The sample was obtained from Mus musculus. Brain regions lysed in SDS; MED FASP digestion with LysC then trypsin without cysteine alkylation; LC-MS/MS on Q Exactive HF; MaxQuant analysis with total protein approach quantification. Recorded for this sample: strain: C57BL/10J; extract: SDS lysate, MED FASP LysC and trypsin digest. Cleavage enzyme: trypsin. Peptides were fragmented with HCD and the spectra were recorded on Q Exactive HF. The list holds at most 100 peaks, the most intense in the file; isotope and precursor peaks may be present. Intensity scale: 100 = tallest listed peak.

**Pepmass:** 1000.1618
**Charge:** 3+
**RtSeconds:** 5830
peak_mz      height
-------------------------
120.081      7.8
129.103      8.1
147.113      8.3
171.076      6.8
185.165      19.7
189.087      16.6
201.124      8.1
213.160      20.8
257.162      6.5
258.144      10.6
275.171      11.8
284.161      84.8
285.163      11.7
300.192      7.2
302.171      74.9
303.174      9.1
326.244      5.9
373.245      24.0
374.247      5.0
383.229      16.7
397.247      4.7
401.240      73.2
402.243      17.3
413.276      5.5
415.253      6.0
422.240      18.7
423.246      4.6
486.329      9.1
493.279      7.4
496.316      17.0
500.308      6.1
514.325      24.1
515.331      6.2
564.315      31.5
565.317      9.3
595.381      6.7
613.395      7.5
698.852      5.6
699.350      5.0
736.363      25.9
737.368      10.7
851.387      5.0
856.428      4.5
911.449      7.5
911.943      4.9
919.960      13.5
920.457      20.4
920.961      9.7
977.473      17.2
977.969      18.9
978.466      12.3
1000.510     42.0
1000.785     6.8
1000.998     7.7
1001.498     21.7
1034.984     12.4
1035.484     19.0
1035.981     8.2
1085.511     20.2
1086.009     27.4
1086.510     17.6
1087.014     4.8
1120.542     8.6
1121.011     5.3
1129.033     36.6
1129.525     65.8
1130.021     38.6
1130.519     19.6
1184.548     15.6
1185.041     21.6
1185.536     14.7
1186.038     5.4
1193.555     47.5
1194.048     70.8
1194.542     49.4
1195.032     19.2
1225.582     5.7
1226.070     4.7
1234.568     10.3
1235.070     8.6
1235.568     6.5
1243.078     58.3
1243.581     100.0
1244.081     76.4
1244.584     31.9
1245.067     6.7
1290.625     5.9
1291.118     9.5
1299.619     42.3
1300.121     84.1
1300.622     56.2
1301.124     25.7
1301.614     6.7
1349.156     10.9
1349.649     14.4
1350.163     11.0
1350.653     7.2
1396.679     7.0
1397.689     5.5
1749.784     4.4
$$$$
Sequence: TSLVIVESTDDQSQVFERLDGDAAFQK, 99%
Mods: none
Formula: C129H204N34O48
Calculated mass: 2997.4567 Da
Error: +2.3 ppm
Bonds covered: 18 of 26
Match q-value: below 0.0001
Neutral mass: 2997.464 Da
Annotation: 120.081: immonium F, 129.103: y1-H2O, 147.113: y1, 171.076: b2-H2O, 185.165: int. LV-CO, 189.087: b2, 201.124: int. SL, 213.160: int. LV, 257.162: y2-H2O, 258.144: y2-NH3, 275.171: y2, 284.161: b3-H2O, 285.163: b3-H2O iso1, 300.192: int. SLV, 302.171: b3, 303.174: b3 iso1, 326.244: int. LVI, 373.245: a4, 374.247: a4 iso1, 383.229: b4-H2O, 401.240: b4, 402.243: b4 iso1, 413.276: int. SLVI, 422.240: y3, 423.246: y3 iso1, 486.329: a5, 493.279: y4, 496.316: b5-H2O, 514.325: b5, 515.331: b5 iso1, 564.315: y5, 565.317: y5 iso1, 595.381: b6-H2O, 613.395: b6, 698.852: y12++, 699.350: y12++ iso1, 736.363: y7, 737.368: y7 iso1, 851.387: y8, 911.449: y16-NH3++, 911.943: y16-NH3++ iso1, 919.960: y16++, 920.457: y16++ iso1, 920.961: y16++ iso2, 977.473: y17++, 977.969: y17++ iso1, 978.466: y17++ iso2, 1034.984: y18++, 1035.484: y18++ iso1, 1035.981: y18++ iso2, 1085.511: y19++, 1086.009: y19++ iso1, 1086.510: y19++ iso2, 1087.014: y19++ iso3, 1129.033: y20++, 1129.525: y20++ iso1, 1130.021: y20++ iso2, 1130.519: y20++ iso3, 1184.548: y21-H2O++, 1185.041: y21-H2O++ iso1, 1185.536: y21-H2O++ iso2, 1186.038: y21-H2O++ iso3, 1193.555: y21++, 1194.048: y21++ iso1, 1194.542: y21++ iso2, 1234.568: y22-NH3++, 1235.070: y22-NH3++ iso1, 1235.568: y22-NH3++ iso2, 1243.078: y22++, 1243.581: y22++ iso1, 1244.081: y22++ iso2, 1244.584: y22++ iso3, 1290.625: y23-H2O++, 1291.118: y23-H2O++ iso1, 1299.619: y23++, 1300.121: y23++ iso1, 1300.622: y23++ iso2, 1301.124: y23++ iso3, 1349.156: y24++, 1349.649: y24++ iso1, 1396.679: y12, 1397.689: y12 iso1